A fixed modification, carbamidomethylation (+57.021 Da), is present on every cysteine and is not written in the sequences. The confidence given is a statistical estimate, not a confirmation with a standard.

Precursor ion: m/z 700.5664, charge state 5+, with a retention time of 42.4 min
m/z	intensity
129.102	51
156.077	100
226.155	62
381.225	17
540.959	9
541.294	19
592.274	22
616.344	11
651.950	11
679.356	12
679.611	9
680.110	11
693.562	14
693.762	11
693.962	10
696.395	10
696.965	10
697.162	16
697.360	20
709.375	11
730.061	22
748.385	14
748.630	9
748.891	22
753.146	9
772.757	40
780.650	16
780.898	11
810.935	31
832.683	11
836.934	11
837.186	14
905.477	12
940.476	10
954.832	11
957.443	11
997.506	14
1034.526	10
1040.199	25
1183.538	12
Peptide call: DEWRPAERPVQKKPKDNLKPEGDFEQPKH
Confidence in the match: high, 90%
Mods: none; Chemical formula: C155H240N46O47; Precursor error: +4.3 ppm; Species: Trichoplusia ni; Order not fixed by the main ion series: D1-K13, P14-L18, P20-E21, G22-D23, F24-E25, P27-K28
Annotation: 156.077 y1; 226.155 int(KP); 381.225 y3; 540.959 b13^3+; 592.274 y10^2+; 696.965 prec-H2O^5+; 697.162 prec-NH3^5+; 697.360 prec-NH3^5+ M+1; 730.061 b18^3+; 772.757 b19^3+; 810.935 b13^2+; 905.477 b23^3+; 957.443 y8; 997.506 b25^3+; 1040.199 b26^3+; 1183.538 y10

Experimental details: Species sampled: Trichoplusia ni. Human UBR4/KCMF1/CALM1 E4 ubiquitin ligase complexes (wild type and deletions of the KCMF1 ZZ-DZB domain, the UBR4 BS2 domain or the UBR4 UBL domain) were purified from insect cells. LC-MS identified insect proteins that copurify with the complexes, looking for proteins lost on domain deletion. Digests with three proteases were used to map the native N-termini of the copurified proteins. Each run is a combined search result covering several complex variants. Conditions of this sample: strain: High Five cells; material: purified recombinant human UBR4/KCMF1/CALM1 complex with copurified insect proteins; extract: HisTrap affinity and size-exclusion purification. The enzyme used for digestion was Asp-N. For these measurements the instrument was Orbitrap Exploris 480 and fragmentation was done by HCD.